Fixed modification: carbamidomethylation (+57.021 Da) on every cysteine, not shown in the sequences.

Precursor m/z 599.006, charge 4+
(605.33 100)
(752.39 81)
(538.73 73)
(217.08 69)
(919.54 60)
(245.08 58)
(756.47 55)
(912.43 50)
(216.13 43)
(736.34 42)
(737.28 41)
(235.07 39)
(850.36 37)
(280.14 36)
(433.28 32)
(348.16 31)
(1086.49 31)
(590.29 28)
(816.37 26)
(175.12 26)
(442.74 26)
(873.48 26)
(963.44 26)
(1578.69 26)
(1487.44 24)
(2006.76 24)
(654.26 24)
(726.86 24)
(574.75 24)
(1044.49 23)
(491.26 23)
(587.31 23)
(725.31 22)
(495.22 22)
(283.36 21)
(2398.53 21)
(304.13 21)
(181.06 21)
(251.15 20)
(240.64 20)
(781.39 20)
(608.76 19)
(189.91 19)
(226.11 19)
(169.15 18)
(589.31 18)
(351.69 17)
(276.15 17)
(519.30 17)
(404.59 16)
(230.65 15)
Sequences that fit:
  DELHHSGWNACSSCFGDASKK	0.90
Theoretical neutral mass: 2391.9961 Da
Bond coverage: 8 of 20
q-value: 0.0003
Source protein: Methanethiol oxidase (selenbp1, A0A8C4DN00)
Species: Dicentrarchus labrax
Neutral mass: 2391.995 Da
Order not shown by the fragments: D1-E2, L3-H4, H5-N9, A10-C11, G16-D17, A18-K21
Peak assignments: y4 at 433.28 | y6 at 605.33 | y7 at 752.39 | y8 at 912.43 | y10 at 1086.49 | b2 at 245.08 | b4 at 495.22 | b9++ at 538.73 | b11++ at 654.26 | y6-H2O at 587.31 | a2 at 217.08

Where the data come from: The biological source of the sample is Dicentrarchus labrax. Experimental condition: material: liver; time: 85 days of feeding. The protein sample was treated with trypsin for digestion. Instrument: Q Exactive.